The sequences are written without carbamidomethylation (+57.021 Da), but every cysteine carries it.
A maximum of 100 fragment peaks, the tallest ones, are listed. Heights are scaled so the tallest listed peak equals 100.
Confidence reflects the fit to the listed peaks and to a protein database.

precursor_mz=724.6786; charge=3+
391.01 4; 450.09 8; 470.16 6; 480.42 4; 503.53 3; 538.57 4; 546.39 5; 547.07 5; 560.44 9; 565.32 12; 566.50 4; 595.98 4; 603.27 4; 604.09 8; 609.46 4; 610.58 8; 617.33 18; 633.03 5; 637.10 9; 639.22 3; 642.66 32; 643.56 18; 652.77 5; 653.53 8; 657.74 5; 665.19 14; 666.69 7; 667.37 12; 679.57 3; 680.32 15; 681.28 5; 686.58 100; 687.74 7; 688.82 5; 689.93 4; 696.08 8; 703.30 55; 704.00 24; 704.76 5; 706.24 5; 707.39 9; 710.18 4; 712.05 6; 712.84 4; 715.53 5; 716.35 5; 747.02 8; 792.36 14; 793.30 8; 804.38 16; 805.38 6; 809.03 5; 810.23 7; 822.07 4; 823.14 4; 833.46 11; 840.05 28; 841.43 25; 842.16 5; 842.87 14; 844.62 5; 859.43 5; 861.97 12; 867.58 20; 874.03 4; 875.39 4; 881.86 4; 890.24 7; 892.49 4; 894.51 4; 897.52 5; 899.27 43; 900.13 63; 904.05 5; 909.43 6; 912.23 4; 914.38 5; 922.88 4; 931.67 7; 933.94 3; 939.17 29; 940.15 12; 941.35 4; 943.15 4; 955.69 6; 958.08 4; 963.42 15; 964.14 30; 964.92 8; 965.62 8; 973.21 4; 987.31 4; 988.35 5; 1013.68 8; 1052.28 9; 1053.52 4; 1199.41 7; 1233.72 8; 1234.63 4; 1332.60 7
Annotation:
- 450.09: y4
- 565.32: y5 +D
- 680.32: y6 +D
- 840.05: y7 +C
- 939.17: y8 +V
- 1052.28: y9 +I
- 1199.41: y10 +F
- 792.36: y13^2+ +ERV
- 899.27: y15^2+ +DV
- 963.42: y16^2+ +K
- 642.66: y16^3+
- 686.58: y17^3+ +M
- 1233.72: b10
- 617.33: b10^2+
- 1332.60: b11 +V
- 747.02: b12^2+ +C
- 804.38: b13^2+ +D
- 861.97: b14^2+ +D
- 964.14: b16^2+ +GM[+15.9949]
- 566.50: y5 isotope
- 681.28: y6 isotope
- 940.15: y8 isotope
- 1234.63: b10 isotope
Peptide: DMKDVERVFIVCDDGM[+15.9949]VK (confidence 99%)
Modifications: oxidation on M16 | Elemental formula: C91H150N24O31S3 | Mass error: +3.6 ppm | Intensity explained: 42% | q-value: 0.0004 | From protein: Aldehyde-alcohol dehydrogenase (C8U37_1337, A0A2T5I843) | Position in protein: 482-499 | Organism: Trichococcus patagoniensis | Neutral mass: 2171.014 Da

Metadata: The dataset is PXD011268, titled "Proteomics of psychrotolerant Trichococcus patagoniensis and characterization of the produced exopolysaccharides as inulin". The sample was prepared from Trichococcus patagoniensis. Conditions of this sample: strain: DSM 18806T; material: cells; treatment: growth at 30 °C; extract: French press lysate, in-gel tryptic digest; fraction: gel slice a. Digest: trypsin. These are CID spectra acquired on LTQ Orbitrap. Fragment m/z values are accurate only to about 0.5.